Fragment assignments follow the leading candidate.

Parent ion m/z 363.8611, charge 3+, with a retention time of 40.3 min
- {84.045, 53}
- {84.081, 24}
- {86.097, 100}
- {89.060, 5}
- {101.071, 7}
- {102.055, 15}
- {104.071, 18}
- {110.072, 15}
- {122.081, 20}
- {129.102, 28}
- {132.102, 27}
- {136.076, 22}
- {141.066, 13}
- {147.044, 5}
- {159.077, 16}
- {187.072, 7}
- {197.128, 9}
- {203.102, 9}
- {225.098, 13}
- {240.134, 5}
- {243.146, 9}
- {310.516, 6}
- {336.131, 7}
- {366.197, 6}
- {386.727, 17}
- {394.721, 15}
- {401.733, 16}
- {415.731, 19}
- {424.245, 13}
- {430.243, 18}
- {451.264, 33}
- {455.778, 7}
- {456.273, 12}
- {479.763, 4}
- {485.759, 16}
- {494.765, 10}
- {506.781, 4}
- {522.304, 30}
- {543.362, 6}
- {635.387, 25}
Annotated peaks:
ion	m/z
immonium E-H2O	84.045
immonium L/I	86.097
immonium E	102.055
immonium H	110.072
y1	132.102
immonium Y	136.076
a2	203.102
internal SH	225.098
y6++	386.727
y7++	430.243
y8-H2O++	485.759
y8++	494.765
y4	522.304
y5	635.387
Best hit: TESHIYRAL (99%)
Modified residues: none
Molecular formula: C48H76N14O15
Theoretical neutral mass: 1088.5615 Da
Matched intensity: 54%
Cleavages seen: 6 of 8
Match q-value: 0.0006
Protein: Transmembrane reductase CYB561D2 (CYB561D2, O14569)
Position in protein: 7-15
Taxon: Homo sapiens
Order not fixed by the main ion series: Y6-A8

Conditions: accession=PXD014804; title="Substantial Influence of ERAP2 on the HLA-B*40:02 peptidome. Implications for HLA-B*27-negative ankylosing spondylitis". The sample analysed here came from Homo sapiens. Enzyme: none (no digestion step). MS2 spectra: HCD, acquired on Q Exactive.